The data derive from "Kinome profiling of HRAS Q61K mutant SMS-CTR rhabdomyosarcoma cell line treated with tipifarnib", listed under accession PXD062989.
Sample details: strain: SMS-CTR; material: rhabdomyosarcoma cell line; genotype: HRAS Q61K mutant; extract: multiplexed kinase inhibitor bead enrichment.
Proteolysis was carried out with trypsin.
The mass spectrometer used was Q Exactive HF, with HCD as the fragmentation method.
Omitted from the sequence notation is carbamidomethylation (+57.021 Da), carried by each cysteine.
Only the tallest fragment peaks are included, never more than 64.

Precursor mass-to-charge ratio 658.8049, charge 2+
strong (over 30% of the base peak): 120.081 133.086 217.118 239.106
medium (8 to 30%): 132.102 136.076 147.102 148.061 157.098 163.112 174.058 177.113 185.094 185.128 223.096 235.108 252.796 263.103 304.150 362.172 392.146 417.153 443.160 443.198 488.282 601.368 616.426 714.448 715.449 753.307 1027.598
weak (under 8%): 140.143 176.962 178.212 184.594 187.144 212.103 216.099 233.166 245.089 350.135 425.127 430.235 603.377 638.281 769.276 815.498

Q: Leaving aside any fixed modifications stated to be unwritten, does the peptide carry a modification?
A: No.

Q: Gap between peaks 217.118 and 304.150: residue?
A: The peaks are 87.032 apart, matching serine (S) with residue mass 87.032.

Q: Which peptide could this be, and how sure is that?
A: FDVFEDFISPT
P(correct): 99%
Next best: none in contention

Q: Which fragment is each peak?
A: 120.081 = immonium F | 217.118 = y2+ | 235.108 = a2+ | 245.089 = b2-H2O+ | 263.103 = b2+ | 304.150 = y3+ | 362.172 = b3+ | 392.146 = internal-FED | 638.281 = b5+ | 753.307 = b6+